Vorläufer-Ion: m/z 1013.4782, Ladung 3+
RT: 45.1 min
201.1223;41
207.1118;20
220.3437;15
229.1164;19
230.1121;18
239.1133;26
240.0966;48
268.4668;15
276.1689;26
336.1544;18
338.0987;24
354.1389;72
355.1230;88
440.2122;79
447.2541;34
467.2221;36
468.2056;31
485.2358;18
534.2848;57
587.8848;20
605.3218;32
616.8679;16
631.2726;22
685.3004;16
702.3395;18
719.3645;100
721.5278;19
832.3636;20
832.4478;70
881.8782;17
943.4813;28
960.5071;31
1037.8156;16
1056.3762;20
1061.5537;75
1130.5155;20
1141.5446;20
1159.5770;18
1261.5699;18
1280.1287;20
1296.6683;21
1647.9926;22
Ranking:
#1 QQDIYNSFFKDLDESFTQLNASGGSVK, 0.90
Mods: none
From protein: RagB/SusD domain protein (Fjoh_4561, A5FB55)
Protein positions: 164-190
Protein's organism: Flavobacterium johnsoniae
Peak assignments: 201.1223 = internal-DI-CO | 229.1164 = internal-DI | 230.1121 = internal-TQ | 239.1133 = b2-H2O | 240.0966 = b2-NH3 | 276.1689 = internal-FK | 336.1544 = internal-SFT | 354.1389 = b3-H2O | 355.1230 = b3-NH3 | 447.2541 = y5 | 467.2221 = b4-H2O | 468.2056 = b4-NH3 | 485.2358 = b4 | 534.2848 = y6 | 605.3218 = y7 | 631.2726 = b5-NH3 | 685.3004 = b11-NH3²⁺ | 702.3395 = y8-NH3 | 719.3645 = y8 | 832.4478 = y9 | 943.4813 = y10-NH3 | 960.5071 = y10 | 1061.5537 = y11

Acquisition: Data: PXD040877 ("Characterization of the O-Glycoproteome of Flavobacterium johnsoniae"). Taxon: Flavobacterium johnsoniae UW101. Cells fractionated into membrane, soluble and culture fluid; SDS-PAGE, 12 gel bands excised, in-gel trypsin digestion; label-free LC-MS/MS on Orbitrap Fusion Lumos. The sample: strain: UW101; material: soluble fraction; extract: SDS-PAGE gel bands, trypsin digest. Digested with trypsin. Tandem mass spectra were obtained on Orbitrap Fusion Lumos.